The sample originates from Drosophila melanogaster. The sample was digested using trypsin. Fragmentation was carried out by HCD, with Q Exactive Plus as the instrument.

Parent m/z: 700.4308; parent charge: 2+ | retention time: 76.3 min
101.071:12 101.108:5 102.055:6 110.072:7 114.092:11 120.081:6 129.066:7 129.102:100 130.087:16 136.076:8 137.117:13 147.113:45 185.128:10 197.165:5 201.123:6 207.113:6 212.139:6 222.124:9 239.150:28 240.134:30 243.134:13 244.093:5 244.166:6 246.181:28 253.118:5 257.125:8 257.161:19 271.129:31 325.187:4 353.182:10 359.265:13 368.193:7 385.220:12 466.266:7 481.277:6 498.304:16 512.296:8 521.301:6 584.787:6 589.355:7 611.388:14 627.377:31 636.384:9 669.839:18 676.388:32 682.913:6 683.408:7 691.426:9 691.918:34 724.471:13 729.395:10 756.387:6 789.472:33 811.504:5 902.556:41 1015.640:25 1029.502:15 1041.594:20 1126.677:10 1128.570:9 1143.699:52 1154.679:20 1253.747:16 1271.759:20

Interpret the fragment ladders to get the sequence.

At charge 2+, a precursor m/z of 700.4308 gives a neutral mass of 1398.847 Da.

We read the y series from the C-terminus, starting from water plus a proton (19.018):
y1 147.113: +128.095 = K
y2 246.181: +99.068 = V
y3 359.265: +113.084 = L/I
y5 589.355: +230.090 = maybe E + T, or M + V; order not shown
y6 676.388: +87.033 = S
y7 789.472: +113.084 = L/I
y8 902.556: +113.084 = L/I
y9 1015.640: +113.084 = L/I
y10 1143.699: +128.059 = Q
y11 1271.759: +128.060 = Q
End of the y ladder to MH+: 128.10 = K

In the b series, reading runs from the N-terminus and begins at a proton (1.007):
b2 257.161: +256.154 = maybe K + Q; order not shown
b3 385.220: +128.059 = Q
b4 498.304: +113.084 = L/I
b5 611.388: +113.084 = L/I
b6 724.471: +113.083 = L/I
b7 811.504: +87.033 = S
b9 1041.594: +230.090 = maybe E + T, or M + V; order not shown
b10 1154.679: +113.085 = L/I
b11 1253.747: +99.068 = V
What is left from the last b ion to MH+ less water: 128.10 = K

What the steps support is KQQLLLS<gap 230.090>LVK; they leave the rest open. L stands for leucine or isoleucine, which have the same mass.

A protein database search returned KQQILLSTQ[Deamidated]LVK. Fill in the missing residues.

TQ[Deamidated] accounts for the 230.090 gap (calc. 230.090).
The whole peptide comes to 1398.845 Da, against 1398.847 measured.

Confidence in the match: very strong, 98%
Explained peaks: y1-H2O 129.10 | y10 1143.70 | y1 147.11 | y8 902.56 | precursor-NH3²⁺ 691.92 | y7 789.47 | y6 676.39 | b11²⁺ 627.38 | b2-NH3 240.13 | b2-H2O 239.15 | y2 246.18 | y9 1015.64 | y11 1271.76 | b9 1041.59 | b10 1154.68 | b2 257.16 | b4 498.30 | y1-NH3 130.09 | b11 1253.75 | b5 611.39 | b6 724.47 | int. Q[Deamidated]L 243.13 | y3 359.27 | imm(Q) 101.07 | b3 385.22 | y10-NH3 1126.68 | y11²⁺ 636.38 | precursor-H2O²⁺ 691.43 | int. QQ 257.13 | b9-H2O²⁺ 512.30 | b3-NH3 368.19 | y5 589.36 | b4-NH3 481.28 | int. LS 201.12 | b9²⁺ 521.30 | a1 101.11 | b7 811.50